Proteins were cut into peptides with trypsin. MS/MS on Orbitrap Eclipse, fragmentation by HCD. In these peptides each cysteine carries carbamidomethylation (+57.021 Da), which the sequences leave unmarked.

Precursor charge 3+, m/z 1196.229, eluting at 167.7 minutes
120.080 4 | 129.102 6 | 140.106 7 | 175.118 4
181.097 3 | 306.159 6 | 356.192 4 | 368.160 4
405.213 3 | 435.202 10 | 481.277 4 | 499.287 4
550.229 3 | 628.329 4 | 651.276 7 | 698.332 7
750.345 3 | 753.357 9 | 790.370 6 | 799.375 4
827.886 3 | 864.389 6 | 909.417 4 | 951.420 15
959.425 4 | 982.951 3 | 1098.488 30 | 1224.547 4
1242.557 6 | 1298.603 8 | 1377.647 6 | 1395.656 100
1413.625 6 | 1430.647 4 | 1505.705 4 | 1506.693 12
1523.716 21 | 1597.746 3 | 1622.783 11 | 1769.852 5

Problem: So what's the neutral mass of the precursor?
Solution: By the relation M = (m/z − 1.00728) × 3, M is 3585.665 Da.

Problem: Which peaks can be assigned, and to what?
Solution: y12 at 1395.656, y9 at 1098.488, y13 at 1523.716, y8 at 951.420, y13-NH3 at 1506.693, y14 at 1622.783, y3 at 435.202, y13-H2O++ at 753.357, y11 at 1298.603, y12++ at 698.332, y5 at 651.276, y2 at 306.159, b12 at 1242.557, b14 at 1413.625, y7 at 864.389, y12-H2O at 1377.647, b15-H2O++ at 790.370, y15 at 1769.852, b15++ at 799.375, b6 at 628.329, b10 at 959.425, internal GYF at 368.160, b17++ at 909.417, imm. F at 120.080, internal GNK(+56.03) at 356.192, b12-H2O at 1224.547, y13-H2O at 1505.705, b5 at 499.287, y1 at 175.118, b5-H2O at 481.277, y6 at 750.345, b18++ at 982.951, internal K(+56.03)GY at 405.213, b15 at 1597.746, y4 at 550.229, b16++ at 827.886

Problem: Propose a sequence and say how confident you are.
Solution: EGAKLECGGGPWGNK(+56.03)GYFVQPTVFSNVTDEMR (confidence 90%)

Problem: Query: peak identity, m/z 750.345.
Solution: m/z 750.345 corresponds to y6, i.e. the last 6 residues (VTDEMR), charge 1+.

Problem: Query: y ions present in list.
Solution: y1, y2, y3, y4, y5, y6, y7, y8, y9, y11, y12, y13, y14 and y15.

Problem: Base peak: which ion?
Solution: m/z 1395.656: y12, the last 12 residues (PTVFSNVTDEMR), charge 1+.